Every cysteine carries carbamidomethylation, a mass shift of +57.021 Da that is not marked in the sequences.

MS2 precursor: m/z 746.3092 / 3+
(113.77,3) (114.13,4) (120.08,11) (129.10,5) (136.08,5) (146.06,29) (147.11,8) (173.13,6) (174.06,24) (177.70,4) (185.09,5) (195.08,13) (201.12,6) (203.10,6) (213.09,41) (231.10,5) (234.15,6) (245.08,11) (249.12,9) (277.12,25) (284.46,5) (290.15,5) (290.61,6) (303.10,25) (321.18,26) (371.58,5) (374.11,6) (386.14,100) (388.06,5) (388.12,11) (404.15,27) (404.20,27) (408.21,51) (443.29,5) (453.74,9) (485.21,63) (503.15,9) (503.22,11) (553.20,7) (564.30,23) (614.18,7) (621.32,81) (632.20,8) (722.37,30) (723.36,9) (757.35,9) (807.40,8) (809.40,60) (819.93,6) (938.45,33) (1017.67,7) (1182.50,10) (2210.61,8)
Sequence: (ac)-METVFEEM(ox)DEESTGGVSSSK
Confidence: secure
Other possibilities: none in contention
Mods: acetylation on the N-terminus and oxidation on M8
Precursor mass error: +1.0 ppm
Matched intensity: 79%
Bond coverage: 14 of 19
Source protein: XK-related protein 3 (XKR3, Q5GH77)
Position in protein: 1-20
Observed mass: 2235.906 Da
Order not shown by the fragments: F5-M8, D9-E10, G15-V16
Matched peaks:
  386.14 b3-H2O
  621.32 y7
  485.21 b4-H2O
  809.40 y9
  408.21 y4
  213.09 int ET-H2O
  938.45 y10
  722.37 y8
  146.06 a1
  404.15 b3
  321.18 y3
  277.12 int FE
  303.10 b2
  174.06 b1
  564.30 y6
  120.08 Imm-F
  245.08 int DE
  503.22 b4
  1182.50 y12
  249.12 int FE-CO
  147.11 y1
  234.15 y2
  203.10 int ET-CO
  173.13 int TV-CO
  201.12 int TV
  129.10 y1-H2O
  231.10 int ET

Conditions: Source organism: Homo sapiens. Proteolysis was carried out with trypsin. Fragmentation | HCD.